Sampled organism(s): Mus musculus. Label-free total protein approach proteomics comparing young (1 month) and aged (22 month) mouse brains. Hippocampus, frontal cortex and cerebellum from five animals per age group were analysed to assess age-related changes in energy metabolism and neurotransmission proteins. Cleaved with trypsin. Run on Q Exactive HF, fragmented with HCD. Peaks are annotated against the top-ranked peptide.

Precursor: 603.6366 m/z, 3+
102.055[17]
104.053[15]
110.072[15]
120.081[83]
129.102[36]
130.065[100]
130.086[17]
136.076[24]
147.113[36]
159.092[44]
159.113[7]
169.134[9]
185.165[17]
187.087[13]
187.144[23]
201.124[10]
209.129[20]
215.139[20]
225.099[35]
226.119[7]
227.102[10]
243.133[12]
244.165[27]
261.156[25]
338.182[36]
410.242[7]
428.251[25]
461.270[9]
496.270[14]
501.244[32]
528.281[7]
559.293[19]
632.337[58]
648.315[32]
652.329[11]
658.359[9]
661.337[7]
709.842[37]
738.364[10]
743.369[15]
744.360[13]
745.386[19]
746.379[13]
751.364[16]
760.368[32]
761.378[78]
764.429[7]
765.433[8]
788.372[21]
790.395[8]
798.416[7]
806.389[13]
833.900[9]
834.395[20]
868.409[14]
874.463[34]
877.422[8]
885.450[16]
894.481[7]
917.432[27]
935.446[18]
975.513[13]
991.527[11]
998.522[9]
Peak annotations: Imm-F 120.081; y7 761.378; y6 632.337; Imm-W 159.092; y1 147.113; b3 338.182; y1-H2O 129.102; b2 225.099; y8 874.463; b5 648.315; b4 501.244; b7-H2O 917.432; y2 261.156; Imm-Y 136.076; int. TL-CO 187.144; b6 834.395; int. TL 215.139; b7 935.446; y1-NH3 130.086; Imm-E 102.055; Imm-H 110.072; y7-H2O 743.369; y9 975.513; y7-NH3 744.360; int. LE 243.133; int. SL 201.124; y4 461.270
Proposed sequence: SHLYFWTLEGNSLNK
Chance of being right: 0.99
Intensity explained: 57%
Precursor neutral mass: 1807.888 Da
Order not fixed by the main ion series: S1-H2, G10-N11, S12-L13